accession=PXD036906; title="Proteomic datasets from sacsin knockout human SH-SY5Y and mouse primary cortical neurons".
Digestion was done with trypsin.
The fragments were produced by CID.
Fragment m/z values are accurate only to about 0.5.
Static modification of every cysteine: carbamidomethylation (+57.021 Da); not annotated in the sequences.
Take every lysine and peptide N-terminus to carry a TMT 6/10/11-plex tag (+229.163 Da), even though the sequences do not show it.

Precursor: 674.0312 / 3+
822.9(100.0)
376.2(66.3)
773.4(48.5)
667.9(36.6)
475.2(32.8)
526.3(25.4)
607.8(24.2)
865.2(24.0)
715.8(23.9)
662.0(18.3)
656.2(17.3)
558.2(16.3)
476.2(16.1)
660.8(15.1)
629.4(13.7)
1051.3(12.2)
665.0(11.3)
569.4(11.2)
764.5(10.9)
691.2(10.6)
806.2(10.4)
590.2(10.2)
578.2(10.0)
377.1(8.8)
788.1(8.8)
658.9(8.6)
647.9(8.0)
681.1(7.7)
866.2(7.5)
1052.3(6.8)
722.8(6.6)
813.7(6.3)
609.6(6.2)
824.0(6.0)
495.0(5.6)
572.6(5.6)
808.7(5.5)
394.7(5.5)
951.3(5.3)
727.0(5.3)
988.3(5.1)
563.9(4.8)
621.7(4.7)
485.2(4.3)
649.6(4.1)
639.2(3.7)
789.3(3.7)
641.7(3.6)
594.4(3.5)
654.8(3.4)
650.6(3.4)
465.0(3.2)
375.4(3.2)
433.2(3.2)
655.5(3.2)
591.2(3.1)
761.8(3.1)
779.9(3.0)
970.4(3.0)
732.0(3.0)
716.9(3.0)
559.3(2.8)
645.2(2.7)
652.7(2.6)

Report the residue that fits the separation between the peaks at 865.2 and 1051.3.
Gap 186.1: tryptophan (W), residue mass 186.1.

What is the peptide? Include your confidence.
{"NVDPPIWYDTDVK": "99%"}

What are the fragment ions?
- 376.2: y1
- 377.1: y1 isotope
- 475.2: y2
- 485.2: y6 2+
- 526.3: b7 2+
- 558.2: b3
- 559.3: b3 isotope
- 578.2: y7 2+
- 590.2: y3
- 591.2: y3 isotope
- 607.8: b8 2+
- 656.2: b9-H2O 2+
- 665.0: b9 2+
- 667.9: precursor-H2O 3+
- 691.2: y4
- 715.8: b10 2+
- 773.4: b11 2+
- 806.2: y5
- 822.9: b12 2+
- 865.2: b6
- 866.2: b6 isotope
- 1051.3: b7
- 1052.3: b7 isotope